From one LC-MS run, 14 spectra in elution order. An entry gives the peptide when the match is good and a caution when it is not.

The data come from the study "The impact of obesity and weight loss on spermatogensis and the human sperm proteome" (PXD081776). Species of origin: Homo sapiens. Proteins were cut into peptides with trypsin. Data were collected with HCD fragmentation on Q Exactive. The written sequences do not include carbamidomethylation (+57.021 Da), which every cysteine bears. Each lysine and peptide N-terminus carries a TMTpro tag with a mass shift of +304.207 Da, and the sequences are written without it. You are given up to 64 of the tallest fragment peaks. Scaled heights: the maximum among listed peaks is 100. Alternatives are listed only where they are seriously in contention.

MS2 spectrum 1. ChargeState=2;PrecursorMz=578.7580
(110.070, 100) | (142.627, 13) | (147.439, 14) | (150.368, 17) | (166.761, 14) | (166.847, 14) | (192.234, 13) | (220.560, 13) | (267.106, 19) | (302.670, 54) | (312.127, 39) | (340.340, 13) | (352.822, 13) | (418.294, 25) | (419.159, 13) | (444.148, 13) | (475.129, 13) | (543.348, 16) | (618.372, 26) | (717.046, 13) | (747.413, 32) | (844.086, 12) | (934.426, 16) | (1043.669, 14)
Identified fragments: 110.070 [H immonium], 312.127 [y3-H3PO4], 747.413 [b4], 618.372 [b3], 418.294 [b1]
Assignment: LAEEHS(ph)S
Confidence: 0.85
Other possibilities: LAEEHSS(ph) (confidence 0.05)
These differ only in where the modification sits.
Molecular formula: C39[13C]7H75N10[15N]2O20P | Neutral mass: 1155.501 Da

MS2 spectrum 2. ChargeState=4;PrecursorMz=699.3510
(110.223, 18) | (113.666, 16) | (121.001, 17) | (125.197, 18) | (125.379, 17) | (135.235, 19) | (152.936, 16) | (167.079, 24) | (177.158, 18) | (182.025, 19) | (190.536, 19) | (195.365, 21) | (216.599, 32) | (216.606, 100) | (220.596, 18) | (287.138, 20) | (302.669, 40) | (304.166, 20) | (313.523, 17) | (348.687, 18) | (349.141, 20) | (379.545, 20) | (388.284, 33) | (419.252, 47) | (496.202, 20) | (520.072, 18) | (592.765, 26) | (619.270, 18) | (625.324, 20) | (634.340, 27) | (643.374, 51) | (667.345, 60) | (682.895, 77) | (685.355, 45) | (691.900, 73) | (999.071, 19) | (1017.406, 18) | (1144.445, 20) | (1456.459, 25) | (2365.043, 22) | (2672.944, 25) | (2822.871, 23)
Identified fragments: 682.895 [y10-H2O²⁺], 691.900 [y10²⁺], 667.345 [y6-H2O], 643.374 [y9²⁺], 419.252 [b1], 685.355 [y6], 634.340 [b3]
Assignment: NTNNNQS(ph)PSAPPAKPPSTQR
Confidence: 0.75
Other possibilities: NTNNNQSPS(ph)APPAKPPSTQR (confidence 0.10)
These differ only in where the modification sits.
Neutral mass: 2793.375 Da

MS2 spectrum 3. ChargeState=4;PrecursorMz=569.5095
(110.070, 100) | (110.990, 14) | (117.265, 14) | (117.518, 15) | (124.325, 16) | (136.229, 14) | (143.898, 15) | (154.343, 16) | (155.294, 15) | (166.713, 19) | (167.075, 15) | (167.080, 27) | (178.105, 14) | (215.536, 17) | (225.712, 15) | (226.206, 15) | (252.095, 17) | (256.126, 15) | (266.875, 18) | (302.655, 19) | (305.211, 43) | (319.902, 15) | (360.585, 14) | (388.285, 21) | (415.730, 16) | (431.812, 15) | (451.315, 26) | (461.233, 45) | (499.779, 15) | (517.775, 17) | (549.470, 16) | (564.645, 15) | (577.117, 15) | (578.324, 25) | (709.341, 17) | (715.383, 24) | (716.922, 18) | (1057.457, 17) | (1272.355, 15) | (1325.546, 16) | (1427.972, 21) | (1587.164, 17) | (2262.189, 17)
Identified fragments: 110.070 [H immonium], 461.233 [b5-H3PO4²⁺], 451.315 [y1], 578.324 [b2], 715.383 [b3], 517.775 [b6-H3PO4²⁺]
Assignment: CLHHS(ph)ICPS(ph)PGNK
Confidence: 0.90
Other possibilities: none
Molecular formula: C78[13C]14H151N23[15N]4O31P2S2 | Neutral mass: 2274.009 Da

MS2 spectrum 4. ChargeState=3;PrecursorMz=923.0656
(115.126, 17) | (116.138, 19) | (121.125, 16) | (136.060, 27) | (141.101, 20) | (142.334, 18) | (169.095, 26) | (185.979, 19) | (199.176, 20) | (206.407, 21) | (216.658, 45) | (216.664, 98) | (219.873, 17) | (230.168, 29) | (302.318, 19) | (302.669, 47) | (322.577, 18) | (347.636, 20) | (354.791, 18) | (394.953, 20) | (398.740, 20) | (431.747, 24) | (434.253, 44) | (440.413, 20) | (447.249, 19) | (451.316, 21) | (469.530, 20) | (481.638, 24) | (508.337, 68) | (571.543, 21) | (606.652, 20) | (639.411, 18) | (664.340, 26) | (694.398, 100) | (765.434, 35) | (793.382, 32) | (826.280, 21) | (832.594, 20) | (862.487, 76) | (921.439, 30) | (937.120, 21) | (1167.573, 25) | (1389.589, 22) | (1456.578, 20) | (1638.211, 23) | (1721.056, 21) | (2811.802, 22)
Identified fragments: 694.398 [y4], 862.487 [y6], 508.337 [y2], 434.253 [b1], 765.434 [y5], 793.382 [b4], 921.439 [b5], 664.340 [b3], 431.747 [y6²⁺], 451.316 [y1]
Assignment: ETEEQDS(ph)DSAEQGDPAGEGK
Confidence: 0.60
Other possibilities: ETEEQDSDS(ph)AEQGDPAGEGK (confidence 0.30)
These differ only in where the modification sits.
Neutral mass: 2766.175 Da

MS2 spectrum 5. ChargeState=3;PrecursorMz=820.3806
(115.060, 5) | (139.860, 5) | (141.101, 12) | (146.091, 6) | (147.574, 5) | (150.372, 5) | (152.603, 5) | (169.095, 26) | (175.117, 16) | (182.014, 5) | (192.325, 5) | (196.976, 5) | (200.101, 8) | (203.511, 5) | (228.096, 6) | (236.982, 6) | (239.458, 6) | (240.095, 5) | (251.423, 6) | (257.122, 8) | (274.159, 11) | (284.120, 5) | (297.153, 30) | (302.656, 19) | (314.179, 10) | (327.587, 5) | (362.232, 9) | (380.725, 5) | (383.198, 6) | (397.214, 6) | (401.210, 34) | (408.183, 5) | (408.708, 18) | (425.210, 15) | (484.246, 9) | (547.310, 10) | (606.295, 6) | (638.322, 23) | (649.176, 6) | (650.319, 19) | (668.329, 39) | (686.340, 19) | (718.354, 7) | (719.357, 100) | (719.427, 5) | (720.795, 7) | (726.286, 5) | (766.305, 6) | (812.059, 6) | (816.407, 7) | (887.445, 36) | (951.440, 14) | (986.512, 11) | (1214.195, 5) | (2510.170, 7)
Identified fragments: 719.357 [b5], 668.329 [y6-H3PO4], 887.445 [b7], 401.210 [y3], 297.153 [int. PAQ], 169.095 [int. PA], 175.117 [y1], 425.210 [int. PAQQ], 951.440 [y9-H3PO4], 141.101 [int. PA-CO], 986.512 [b8], 547.310 [b3], 362.232 [b1], 484.246 [y4-H3PO4], 257.122 [int. QQ], 200.101 [int. AQ], 816.407 [b6], 383.198 [y3-H2O], 766.305 [y6], 284.120 [int. DPA]
Assignment: GGQGDPAVPAQQPADPST(ph)PER
Confidence: 0.95
Other possibilities: none
Molecular formula: C94[13C]7H161N28[15N]2O39P | Neutral mass: 2458.120 Da

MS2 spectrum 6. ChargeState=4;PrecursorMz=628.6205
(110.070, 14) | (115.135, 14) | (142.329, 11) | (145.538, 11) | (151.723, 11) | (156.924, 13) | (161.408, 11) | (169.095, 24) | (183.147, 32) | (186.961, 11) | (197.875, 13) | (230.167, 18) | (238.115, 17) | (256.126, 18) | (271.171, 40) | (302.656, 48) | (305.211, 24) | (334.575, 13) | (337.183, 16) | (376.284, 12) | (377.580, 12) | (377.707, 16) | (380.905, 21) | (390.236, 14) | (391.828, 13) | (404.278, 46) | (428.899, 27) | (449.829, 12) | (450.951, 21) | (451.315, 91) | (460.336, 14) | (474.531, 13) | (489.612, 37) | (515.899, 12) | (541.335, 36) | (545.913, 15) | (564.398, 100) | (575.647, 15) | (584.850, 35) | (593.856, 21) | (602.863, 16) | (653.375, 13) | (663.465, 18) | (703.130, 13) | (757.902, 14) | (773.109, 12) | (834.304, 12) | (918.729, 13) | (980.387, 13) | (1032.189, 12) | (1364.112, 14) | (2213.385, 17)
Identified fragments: 564.398 [y2], 451.315 [y1], 404.278 [b1], 271.171 [b2²⁺], 541.335 [b2], 428.899 [b6³⁺], 305.211 [tag ion], 593.856 [b6-H3PO4²⁺], 256.126 [int. PAS], 663.465 [y3], 238.115 [int. PAS-H2O], 377.707 [b5-H3PO4²⁺], 110.070 [H immonium], 376.284 [a1]
Assignment: VHSS(ph)GKPIPASVVLK
Confidence: 0.50
Other possibilities: VHS(ph)SGKPIPASVVLK (confidence 0.25); VHSSGKPIPAS(ph)VVLK (confidence 0.20)
These differ only in where the modification sits.
Neutral mass: 2510.453 Da

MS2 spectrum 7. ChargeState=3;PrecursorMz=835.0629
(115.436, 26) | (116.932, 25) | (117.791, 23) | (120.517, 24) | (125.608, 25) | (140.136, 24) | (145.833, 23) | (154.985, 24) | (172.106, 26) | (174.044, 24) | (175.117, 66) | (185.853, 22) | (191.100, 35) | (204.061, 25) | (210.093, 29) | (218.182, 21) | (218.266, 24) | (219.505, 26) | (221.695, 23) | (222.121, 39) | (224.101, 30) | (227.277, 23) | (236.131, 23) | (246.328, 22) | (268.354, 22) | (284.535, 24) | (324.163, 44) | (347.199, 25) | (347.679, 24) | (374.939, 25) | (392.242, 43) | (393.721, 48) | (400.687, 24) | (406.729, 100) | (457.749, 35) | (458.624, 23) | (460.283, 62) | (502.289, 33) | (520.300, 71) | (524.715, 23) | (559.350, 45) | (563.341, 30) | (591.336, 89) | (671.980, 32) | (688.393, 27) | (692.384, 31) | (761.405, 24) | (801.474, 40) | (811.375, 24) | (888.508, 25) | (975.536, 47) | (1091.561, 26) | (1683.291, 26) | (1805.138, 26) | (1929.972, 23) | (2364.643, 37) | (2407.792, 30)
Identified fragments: 591.336 [b3], 520.300 [b2], 175.117 [y1], 460.283 [y4], 975.536 [y9], 559.350 [y5], 392.242 [b1], 801.474 [y7], 502.289 [b2-H2O], 692.384 [b4], 563.341 [a3], 688.393 [y6], 888.508 [y8], 347.199 [y3], 761.405 [b5-H3PO4]
Assignment: SQATS(ph)PGQTNGDSSLEVLATR
Confidence: 0.95
Other possibilities: none
Molecular formula: C93[13C]7H169N28[15N]2O42P | Neutral mass: 2502.167 Da

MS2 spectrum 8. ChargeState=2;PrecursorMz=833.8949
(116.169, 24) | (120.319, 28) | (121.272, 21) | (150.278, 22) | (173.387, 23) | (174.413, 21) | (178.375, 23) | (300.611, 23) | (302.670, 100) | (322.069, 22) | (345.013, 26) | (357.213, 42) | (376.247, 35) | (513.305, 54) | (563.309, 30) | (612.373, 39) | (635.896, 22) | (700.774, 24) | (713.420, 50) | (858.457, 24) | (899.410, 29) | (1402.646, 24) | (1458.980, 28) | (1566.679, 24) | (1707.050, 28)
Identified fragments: 513.305 [b2], 713.420 [b4], 612.373 [b3], 376.247 [b1]
Assignment: AHVTS(ph)NICQPR
Confidence: 0.70
Other possibilities: AHVT(ph)SNICQPR (confidence 0.20)
These differ only in where the modification sits.
Neutral mass: 1665.775 Da

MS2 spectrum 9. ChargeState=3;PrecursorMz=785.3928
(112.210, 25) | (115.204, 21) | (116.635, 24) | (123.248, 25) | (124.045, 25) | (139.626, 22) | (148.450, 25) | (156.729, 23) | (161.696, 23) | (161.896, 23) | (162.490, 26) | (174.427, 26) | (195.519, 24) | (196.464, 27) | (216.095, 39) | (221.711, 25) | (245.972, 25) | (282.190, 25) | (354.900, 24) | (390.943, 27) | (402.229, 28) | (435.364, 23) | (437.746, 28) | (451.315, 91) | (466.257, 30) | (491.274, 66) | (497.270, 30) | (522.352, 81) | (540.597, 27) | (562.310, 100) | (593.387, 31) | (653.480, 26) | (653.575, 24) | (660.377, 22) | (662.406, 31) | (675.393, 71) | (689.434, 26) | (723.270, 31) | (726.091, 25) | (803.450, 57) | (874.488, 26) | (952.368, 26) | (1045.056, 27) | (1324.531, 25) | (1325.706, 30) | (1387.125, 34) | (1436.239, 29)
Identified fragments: 562.310 [b3], 451.315 [y1], 522.352 [y2], 675.393 [b4], 491.274 [b2], 803.450 [b5], 216.095 [int. GAS], 593.387 [y3], 662.406 [y4-H3PO4], 874.488 [b6]
Assignment: ADALQAGASQFETS(ph)AAK
Confidence: 0.90
Other possibilities: ADALQAGASQFET(ph)SAAK (confidence 0.05)
These differ only in where the modification sits.
Molecular formula: C86[13C]14H163N22[15N]4O36P | Neutral mass: 2353.157 Da

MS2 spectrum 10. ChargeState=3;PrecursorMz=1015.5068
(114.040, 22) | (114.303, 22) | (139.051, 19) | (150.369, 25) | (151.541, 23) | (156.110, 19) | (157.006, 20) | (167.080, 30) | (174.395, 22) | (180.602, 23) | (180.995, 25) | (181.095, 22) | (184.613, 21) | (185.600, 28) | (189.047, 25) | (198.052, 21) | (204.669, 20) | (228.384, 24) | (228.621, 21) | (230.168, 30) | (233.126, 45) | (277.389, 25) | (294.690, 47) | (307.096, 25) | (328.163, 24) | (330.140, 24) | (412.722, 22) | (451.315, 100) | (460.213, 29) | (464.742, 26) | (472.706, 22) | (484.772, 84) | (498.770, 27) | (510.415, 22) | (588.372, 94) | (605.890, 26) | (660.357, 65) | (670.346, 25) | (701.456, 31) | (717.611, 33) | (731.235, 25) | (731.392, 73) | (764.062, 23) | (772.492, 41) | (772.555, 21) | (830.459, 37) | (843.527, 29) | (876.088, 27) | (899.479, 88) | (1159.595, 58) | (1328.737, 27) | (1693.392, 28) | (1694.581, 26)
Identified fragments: 451.315 [y1], 588.372 [y2], 899.479 [b8-H3PO4], 731.392 [b6], 660.357 [b5], 1159.595 [b10-H3PO4], 294.690 [y2²⁺], 772.492 [y4], 830.459 [b7], 701.456 [y3], 843.527 [y5], 460.213 [int. PTFN], 1328.737 [y10], 876.088 [y22³⁺]
Assignment: GGPGSAVS(ph)PYPTFNPSSDVAALHK
Confidence: 0.90
Other possibilities: none
Molecular formula: C121[13C]14H209N30[15N]4O43P | Neutral mass: 3043.499 Da

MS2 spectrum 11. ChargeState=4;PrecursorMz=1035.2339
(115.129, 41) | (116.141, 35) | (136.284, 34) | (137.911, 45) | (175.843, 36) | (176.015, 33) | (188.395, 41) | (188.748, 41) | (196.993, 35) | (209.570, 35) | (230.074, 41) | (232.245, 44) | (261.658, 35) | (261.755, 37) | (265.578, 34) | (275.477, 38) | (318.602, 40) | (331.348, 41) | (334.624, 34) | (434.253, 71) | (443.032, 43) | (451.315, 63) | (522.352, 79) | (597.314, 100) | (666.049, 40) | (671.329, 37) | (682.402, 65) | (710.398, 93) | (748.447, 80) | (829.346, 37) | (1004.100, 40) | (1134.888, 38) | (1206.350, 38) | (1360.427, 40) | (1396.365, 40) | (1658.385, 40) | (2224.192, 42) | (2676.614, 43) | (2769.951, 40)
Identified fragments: none made
Assignment: no peptide assigned
Neutral mass: 4136.906 Da

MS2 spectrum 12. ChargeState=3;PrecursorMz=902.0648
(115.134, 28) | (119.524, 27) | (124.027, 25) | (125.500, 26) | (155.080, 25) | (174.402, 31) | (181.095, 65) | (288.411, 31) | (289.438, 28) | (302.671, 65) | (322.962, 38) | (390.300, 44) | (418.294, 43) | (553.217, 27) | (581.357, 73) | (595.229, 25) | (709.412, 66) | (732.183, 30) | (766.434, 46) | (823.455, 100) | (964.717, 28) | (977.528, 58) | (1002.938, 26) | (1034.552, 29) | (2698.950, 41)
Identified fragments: 823.455 [b5], 581.357 [b2], 709.412 [b3], 977.528 [b7], 766.434 [b4], 390.300 [a1], 418.294 [b1], 1034.552 [b8], 155.080 [int. GP]
Assignment: LYQGGPGGGSGGGGSGAS(ph)GGPTIEEVD
Confidence: 0.25
Other possibilities: LYQGGPGGGSGGGGSGASGGPT(ph)IEEVD (confidence 0.20); LYQGGPGGGS(ph)GGGGSGASGGPTIEEVD (confidence 0.20); LYQGGPGGGSGGGGS(ph)GASGGPTIEEVD (confidence 0.20)
These differ only in where the modification sits.
Neutral mass: 2703.173 Da

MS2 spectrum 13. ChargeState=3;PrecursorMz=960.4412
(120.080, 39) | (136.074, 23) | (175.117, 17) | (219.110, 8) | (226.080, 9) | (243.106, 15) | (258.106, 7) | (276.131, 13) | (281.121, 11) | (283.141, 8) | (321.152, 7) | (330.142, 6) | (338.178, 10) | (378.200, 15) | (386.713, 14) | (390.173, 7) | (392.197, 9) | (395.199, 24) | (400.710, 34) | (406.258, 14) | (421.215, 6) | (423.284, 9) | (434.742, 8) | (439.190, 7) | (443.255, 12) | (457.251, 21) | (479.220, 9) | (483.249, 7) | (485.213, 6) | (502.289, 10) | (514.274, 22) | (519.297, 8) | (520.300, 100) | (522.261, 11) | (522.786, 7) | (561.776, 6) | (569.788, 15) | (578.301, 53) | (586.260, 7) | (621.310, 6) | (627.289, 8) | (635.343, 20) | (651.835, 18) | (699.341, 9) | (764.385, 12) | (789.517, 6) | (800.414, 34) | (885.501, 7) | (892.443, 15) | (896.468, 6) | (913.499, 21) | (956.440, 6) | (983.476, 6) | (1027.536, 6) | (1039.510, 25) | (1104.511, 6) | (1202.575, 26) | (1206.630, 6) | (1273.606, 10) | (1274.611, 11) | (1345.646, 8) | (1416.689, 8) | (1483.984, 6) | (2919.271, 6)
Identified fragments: 520.300 [b2], 120.080 [F immonium], 800.414 [b5-H3PO4], 1202.575 [y9-CH4SO], 1039.510 [y8-CH4SO], 136.074 [Y immonium], 913.499 [b6-H3PO4], 635.343 [y5-CH4SO], 175.117 [y1], 892.443 [y7-CH4SO], 406.258 [b1], 764.385 [y6-CH4SO], 522.261 [y4-CH4SO], 1274.611 [y10-CH4SO+i], 338.178 [y2], 502.289 [b2-H2O], 1273.606 [y10-CH4SO], 699.341 [y5], 321.152 [y2-NH3], 586.260 [y4], 439.190 [int. YFQ], 390.173 [int. NQF], 421.215 [y3-CH4SO], 956.440 [y7], 1027.536 [b7-H3PO4], 485.213 [y3]
Assignment: TNPS(ph)NINQFAAAYFQELTM(ox)YR
Confidence: 0.99
Other possibilities: none
Molecular formula: C119[13C]7H189N30[15N]2O41PS | Neutral mass: 2878.302 Da

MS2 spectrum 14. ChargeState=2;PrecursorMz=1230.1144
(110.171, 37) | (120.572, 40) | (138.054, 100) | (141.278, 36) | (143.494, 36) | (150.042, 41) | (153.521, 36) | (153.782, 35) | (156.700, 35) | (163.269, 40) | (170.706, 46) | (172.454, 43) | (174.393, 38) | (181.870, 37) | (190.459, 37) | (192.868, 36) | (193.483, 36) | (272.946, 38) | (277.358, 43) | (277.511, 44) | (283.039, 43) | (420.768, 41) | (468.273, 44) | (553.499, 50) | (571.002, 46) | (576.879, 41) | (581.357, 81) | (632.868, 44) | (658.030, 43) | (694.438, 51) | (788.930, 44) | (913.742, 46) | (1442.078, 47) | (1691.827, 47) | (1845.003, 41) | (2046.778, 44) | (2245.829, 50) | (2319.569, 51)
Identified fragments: 581.357 [b2], 694.438 [b3], 468.273 [b1]
Assignment: YLLS(ph)QSSPAPLTAAEEELR
Confidence: 0.25
Other possibilities: YLLSQS(ph)SPAPLTAAEEELR (confidence 0.20); YLLSQSS(ph)PAPLTAAEEELR (confidence 0.15)
These differ only in where the modification sits.
Neutral mass: 2458.214 Da